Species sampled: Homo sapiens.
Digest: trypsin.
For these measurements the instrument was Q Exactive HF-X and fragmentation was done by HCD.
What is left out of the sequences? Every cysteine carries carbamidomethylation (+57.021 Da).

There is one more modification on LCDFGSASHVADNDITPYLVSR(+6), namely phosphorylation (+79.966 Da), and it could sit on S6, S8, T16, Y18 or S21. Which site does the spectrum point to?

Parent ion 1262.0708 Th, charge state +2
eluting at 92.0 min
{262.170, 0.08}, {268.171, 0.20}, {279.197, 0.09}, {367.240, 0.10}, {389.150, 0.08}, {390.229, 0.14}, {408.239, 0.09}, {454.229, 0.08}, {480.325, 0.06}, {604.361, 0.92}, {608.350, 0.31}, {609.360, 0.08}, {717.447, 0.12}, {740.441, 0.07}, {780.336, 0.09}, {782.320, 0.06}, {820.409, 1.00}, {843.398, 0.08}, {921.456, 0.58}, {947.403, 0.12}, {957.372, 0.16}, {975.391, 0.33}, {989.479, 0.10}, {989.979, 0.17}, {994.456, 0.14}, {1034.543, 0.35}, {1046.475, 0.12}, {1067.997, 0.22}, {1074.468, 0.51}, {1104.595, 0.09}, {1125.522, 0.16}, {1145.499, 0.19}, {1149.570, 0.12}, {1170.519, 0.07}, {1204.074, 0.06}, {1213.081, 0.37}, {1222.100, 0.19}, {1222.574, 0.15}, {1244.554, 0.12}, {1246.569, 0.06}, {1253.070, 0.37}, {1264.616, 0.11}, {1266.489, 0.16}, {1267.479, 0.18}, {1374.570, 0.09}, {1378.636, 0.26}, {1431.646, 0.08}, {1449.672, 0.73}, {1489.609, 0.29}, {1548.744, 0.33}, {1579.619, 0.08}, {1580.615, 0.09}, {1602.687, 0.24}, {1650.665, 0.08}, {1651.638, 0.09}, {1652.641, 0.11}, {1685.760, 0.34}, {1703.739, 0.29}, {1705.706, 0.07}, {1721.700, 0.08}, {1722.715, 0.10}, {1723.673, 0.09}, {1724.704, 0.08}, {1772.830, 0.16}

Ion evidence (y6 at 820.409 and b16 at 1703.739) fits Y18, not T16. Localization to Y18 is in line with y2 at 268.171, y3 at 367.240 and y4 at 480.325; localization to S21 is not. There is a fit between y6 at 820.409, y7 at 921.456 and y12 at 1449.672 and Y18, and none between y6 at 820.409, y7 at 921.456 and y12 at 1449.672 and S8. The modification is assigned to Y18: LCDFGSASHVADNDITPY(ph)LVSR(+6).

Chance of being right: 99%
Annotation:
m/z 268.171: y2
m/z 367.240: y3
m/z 480.325: y4
m/z 820.409: y6
m/z 921.456: y7
m/z 1034.543: y8
m/z 1149.570: y9
m/z 1378.636: y11
m/z 1449.672: y12
m/z 1548.744: y13
m/z 843.398: y14++
m/z 1772.830: y15
m/z 994.456: y18++
m/z 1067.997: y19++
m/z 1125.522: y20++
m/z 389.150: b3
m/z 975.391: b9
m/z 1074.468: b10
m/z 1145.499: b11
m/z 1374.570: b13
m/z 1489.609: b14
m/z 1602.687: b15
m/z 1703.739: b16
m/z 1246.569: y10-NH3
m/z 1431.646: y12-H2O
m/z 947.403: a9
m/z 1046.475: a10
m/z 1213.081: precursor-H3PO4++
m/z 1253.070: precursor-H2O++